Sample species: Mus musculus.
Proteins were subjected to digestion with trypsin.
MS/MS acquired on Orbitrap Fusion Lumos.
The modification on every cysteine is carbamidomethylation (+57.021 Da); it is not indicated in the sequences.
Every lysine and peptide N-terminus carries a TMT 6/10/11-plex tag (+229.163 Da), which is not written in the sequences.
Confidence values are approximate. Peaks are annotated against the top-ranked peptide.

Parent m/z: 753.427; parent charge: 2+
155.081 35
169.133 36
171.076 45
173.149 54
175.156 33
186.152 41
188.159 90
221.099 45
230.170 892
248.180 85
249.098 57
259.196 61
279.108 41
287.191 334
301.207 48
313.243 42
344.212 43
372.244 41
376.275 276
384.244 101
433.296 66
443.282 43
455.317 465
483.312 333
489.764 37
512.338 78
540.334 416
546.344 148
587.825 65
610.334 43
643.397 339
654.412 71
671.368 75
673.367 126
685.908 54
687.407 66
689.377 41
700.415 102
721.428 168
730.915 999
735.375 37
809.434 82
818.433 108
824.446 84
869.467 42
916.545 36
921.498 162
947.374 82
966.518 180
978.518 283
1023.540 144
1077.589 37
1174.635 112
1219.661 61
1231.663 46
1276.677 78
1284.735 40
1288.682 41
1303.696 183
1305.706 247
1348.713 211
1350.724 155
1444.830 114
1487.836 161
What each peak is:
intact tag 230.170
a1 259.196
b1 287.191
y1 376.275
b2 384.244
y2 433.296
a3 455.317
b3 483.312
a4 512.338
b4 540.334
y3 546.344
y10^2+ 610.334
y4 643.397
y5 700.415
y7 966.518
y8 1023.540
y10 1219.661
ID: GPVGP[+15.9949]H[+15.9949]GPP[+15.9949]GK - fair, 75%
Precursor neutral mass: 1504.839 Da